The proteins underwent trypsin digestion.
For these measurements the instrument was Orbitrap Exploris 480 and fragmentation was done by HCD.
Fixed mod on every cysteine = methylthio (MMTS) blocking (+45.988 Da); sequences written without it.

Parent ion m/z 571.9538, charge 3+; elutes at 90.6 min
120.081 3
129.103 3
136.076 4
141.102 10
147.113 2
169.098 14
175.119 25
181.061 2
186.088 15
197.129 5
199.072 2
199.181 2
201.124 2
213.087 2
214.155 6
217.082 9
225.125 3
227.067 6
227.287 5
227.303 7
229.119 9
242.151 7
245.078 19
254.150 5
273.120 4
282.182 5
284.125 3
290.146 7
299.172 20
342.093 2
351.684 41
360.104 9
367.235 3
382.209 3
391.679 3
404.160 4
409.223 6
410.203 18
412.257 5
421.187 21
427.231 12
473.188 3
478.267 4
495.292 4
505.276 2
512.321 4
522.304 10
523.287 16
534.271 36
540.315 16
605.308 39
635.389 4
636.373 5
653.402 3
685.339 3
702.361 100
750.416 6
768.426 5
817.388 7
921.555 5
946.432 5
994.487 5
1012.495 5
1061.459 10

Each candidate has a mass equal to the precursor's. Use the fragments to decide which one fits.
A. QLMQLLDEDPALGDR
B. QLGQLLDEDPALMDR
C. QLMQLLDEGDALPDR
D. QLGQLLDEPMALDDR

Candidate B.

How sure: near certain
Labelled peaks: int. PA-CO (141.102); int. PA (169.098); y(1) (175.119); int. GQ (186.088); int. LD-CO (201.124); int. DP (213.087); a(2) (214.155); int. DE-CO (217.082); b(2)-NH3 (225.125); int. DE-H2O (227.067); int. LD (229.119); b(2) (242.151); int. DE (245.078); y(2)-NH3 (273.120); int. PAL (282.182); int. DPA (284.125); y(2) (290.146); b(3) (299.172); int. DED-H2O (342.093); y(6)++ (351.684); int. DED (360.104); y(3)-NH3 (404.160); b(4)-H2O (409.223); b(4)-NH3 (410.203); int. LGQL (412.257); y(3) (421.187); b(4) (427.231); int. LDED (473.188); a(5) (512.321); b(5)-H2O (522.304); b(5)-NH3 (523.287); y(4) (534.271); b(5) (540.315); y(5) (605.308); b(6)-H2O (635.389); b(6)-NH3 (636.373); b(6) (653.402); y(6)-NH3 (685.339); y(6) (702.361); b(7)-H2O (750.416); b(7) (768.426); y(7) (817.388); y(8) (946.432); b(9)-H2O (994.487); b(9) (1012.495); y(9) (1061.459)